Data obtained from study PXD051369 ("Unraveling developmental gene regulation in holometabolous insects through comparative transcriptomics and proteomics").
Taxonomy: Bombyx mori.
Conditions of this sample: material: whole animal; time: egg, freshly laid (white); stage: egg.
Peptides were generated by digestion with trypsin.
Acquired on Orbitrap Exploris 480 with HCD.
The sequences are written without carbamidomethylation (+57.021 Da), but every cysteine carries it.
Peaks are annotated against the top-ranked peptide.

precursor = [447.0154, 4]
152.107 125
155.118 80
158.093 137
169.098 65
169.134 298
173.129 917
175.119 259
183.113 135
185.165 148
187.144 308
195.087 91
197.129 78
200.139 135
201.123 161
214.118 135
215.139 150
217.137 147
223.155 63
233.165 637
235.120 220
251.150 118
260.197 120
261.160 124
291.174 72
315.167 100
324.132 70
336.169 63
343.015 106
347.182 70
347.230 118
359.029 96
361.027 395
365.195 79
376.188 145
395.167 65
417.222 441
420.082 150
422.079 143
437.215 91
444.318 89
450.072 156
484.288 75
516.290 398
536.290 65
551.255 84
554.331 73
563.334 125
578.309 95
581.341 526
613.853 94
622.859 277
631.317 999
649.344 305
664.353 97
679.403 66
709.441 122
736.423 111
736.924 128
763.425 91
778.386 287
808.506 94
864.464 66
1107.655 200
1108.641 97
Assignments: 187.144: a_2, 197.129: b_2-H2O, 215.139: b_2, 291.174: y_5++, 315.167: int. TVN, 324.132: int. HGE, 336.169: int. PHT, 347.230: y_3, 365.195: int. NLH, 437.215: int. LHGE, 484.288: y_4, 554.331: y_10++, 563.334: y_5-H2O, 581.341: y_5, 613.853: y_11-H2O++, 622.859: y_11++, 679.403: y_12++, 709.441: y_6, 736.423: y_13++, 736.924: y_13++ M+1, 808.506: y_7, 864.464: b_8, 1107.655: y_10
Rank 1: LTVNLHGEIVKPHTVK - secure
Formula: C81H137N23O22
Calculated monoisotopic mass: 1784.0309 Da
Matched intensity: 27%
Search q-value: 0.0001
Precursor neutral mass: 1784.032 Da